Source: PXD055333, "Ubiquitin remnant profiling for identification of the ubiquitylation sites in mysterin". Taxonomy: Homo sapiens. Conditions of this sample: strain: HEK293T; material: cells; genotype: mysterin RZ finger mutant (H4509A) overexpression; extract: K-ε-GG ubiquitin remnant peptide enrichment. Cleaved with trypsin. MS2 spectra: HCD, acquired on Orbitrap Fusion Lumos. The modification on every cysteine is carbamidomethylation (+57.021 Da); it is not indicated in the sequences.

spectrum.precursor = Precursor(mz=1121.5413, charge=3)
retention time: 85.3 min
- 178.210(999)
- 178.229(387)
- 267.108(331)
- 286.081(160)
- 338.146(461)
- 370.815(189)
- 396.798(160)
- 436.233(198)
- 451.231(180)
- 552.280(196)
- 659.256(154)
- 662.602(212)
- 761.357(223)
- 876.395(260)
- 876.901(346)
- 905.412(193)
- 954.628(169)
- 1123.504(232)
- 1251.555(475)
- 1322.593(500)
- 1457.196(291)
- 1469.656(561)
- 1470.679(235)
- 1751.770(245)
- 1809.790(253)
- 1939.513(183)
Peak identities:
267.11 b2+
338.15 b3+
436.23 y3+
451.23 b4+
552.28 b5+
761.36 y6-NH3+
876.40 y15++
876.90 y15++ 13C
1251.56 y10+
1322.59 y11+
1469.66 y12+
1751.77 y15+
Ranking:
1. EHALTSGTIK(gg)AMLSGPGQFAENETNEVNFR: highly likely
PTMs: a diglycine remnant of ubiquitin on K10
Molecular formula: C143H224N42O50S
Calculated monoisotopic mass: 3361.5997 Da
Share of listed intensity explained: 51%
Bonds covered: 9 of 29
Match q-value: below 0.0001
Source protein: Elongin-C (ELOC, Q15369)
Protein positions: 34-63
Neutral mass: 3361.602 Da
Order not fixed by the main ion series: E1-H2, S6-G15, P16-Q18, E21-V27, N28-R30